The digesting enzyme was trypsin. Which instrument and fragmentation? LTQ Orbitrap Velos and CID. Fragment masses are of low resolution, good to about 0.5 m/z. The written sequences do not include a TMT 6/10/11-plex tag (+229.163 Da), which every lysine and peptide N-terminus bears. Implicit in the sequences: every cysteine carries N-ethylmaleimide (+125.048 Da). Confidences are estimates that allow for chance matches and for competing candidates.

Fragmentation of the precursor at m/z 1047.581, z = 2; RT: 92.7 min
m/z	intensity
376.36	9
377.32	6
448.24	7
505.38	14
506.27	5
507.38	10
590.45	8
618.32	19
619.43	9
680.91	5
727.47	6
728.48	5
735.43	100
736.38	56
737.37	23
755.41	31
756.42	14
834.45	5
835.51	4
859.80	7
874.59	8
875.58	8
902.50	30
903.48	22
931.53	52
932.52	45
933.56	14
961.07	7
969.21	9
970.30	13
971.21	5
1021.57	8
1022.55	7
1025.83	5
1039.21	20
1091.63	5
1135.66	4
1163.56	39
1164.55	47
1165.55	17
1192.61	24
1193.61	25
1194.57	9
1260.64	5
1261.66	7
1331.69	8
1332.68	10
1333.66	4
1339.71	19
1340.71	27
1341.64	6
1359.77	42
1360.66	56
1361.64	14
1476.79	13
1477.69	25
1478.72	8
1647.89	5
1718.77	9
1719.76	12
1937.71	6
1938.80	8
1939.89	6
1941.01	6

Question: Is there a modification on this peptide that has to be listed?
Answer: No, none.

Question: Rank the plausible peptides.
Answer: FAGLHFFNPVPMMK [0.99]

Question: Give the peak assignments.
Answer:
376.36,y1
448.24,b2
505.38,b3
506.27,b3 isotope
507.38,y2
590.45,a4
618.32,b4
619.43,b4 isotope
727.47,a5
735.43,y4
736.38,y4 isotope
755.41,b5
756.42,b5 isotope
834.45,y5
874.59,a6
902.50,b6
903.48,b6 isotope
931.53,y6
1021.57,a7
1135.66,a8
1163.56,b8
1192.61,y8
1260.64,b9
1331.69,a10
1339.71,y9
1359.77,b10
1476.79,y10
1718.77,b13

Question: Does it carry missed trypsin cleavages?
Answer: No, none.

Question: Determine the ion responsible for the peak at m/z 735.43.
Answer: m/z 735.43 = y4; the last 4 residues (PMMK), charge 1+.